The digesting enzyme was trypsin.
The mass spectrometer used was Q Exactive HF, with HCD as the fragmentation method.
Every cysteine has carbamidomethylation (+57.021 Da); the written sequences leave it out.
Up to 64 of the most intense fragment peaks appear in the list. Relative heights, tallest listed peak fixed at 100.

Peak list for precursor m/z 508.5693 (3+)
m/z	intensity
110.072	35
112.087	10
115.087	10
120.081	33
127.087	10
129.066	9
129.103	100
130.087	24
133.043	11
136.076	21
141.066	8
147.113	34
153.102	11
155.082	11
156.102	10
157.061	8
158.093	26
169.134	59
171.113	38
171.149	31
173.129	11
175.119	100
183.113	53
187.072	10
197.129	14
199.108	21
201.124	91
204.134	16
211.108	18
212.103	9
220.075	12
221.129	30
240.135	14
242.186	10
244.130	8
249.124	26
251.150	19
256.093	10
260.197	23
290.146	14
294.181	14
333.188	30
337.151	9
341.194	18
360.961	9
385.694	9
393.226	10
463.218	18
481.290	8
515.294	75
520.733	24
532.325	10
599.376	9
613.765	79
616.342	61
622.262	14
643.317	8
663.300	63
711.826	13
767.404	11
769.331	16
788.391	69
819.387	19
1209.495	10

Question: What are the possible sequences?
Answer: TPVGEDRFCEASR (99%)

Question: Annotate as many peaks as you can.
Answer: 112.087 [imm. R-NH3], 120.081 [imm. F], 133.043 [imm. C(cam)], 158.093 [y1-NH3], 171.113 [a2], 175.119 [y1], 199.108 [b2], 333.188 [y3], 463.218 [y7^2+], 520.733 [y8^2+], 613.765 [y10^2+], 622.262 [y5], 663.300 [y11^2+], 711.826 [y12^2+], 769.331 [y6], 1209.495 [y10-NH3]

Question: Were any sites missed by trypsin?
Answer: 1; cleavage was missed after R7.